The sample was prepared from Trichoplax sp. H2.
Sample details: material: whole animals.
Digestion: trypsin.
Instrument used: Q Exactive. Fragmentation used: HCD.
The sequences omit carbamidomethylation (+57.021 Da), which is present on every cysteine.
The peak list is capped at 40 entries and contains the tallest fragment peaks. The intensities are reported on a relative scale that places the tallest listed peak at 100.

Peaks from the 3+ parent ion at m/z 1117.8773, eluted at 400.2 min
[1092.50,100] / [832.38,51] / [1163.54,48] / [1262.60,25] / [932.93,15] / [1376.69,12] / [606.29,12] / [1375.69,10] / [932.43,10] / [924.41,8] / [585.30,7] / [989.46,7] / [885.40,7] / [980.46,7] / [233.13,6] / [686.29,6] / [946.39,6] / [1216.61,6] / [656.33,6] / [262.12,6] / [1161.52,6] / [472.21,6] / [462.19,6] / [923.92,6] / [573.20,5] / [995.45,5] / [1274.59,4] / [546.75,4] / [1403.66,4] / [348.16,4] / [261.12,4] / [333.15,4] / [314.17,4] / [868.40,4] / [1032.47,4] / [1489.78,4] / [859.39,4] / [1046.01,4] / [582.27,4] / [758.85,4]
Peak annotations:
606.29  y5
832.38  y7
995.45  y8
1092.50  y9
546.75  y9^2
1163.54  y10
582.27  y10^2
1262.60  y11
1375.69  y12
472.21  b4
585.30  b5
656.33  b6
885.40  b8
1032.47  b9
1161.52  b10
1274.59  b11
758.85  b13^2
932.43  b16^2
859.39  b15-NH3^2
980.46  b17-NH3^2
233.13  internal PY-CO
261.12  internal PY
262.12  internal NF
314.17  internal AEI
333.15  internal NFA
348.16  internal FAE
462.19  internal NFAE
573.20  internal PEGCE
932.93  b16^2 13C
1376.69  y12 13C
Ranked matches:
1. NKNDIANDFELQNFAEILVAPYPEGCEIK 99%
Modified residues: only the fixed ones | Calculated mass: 3350.6129 Da | Explained intensity: 88% | Cleavages seen: 16 of 28 | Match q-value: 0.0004 | Stretches of unproven order: N1-D4, N7-D8, Q12-N13, F14-E16, P23-E24, G25-K29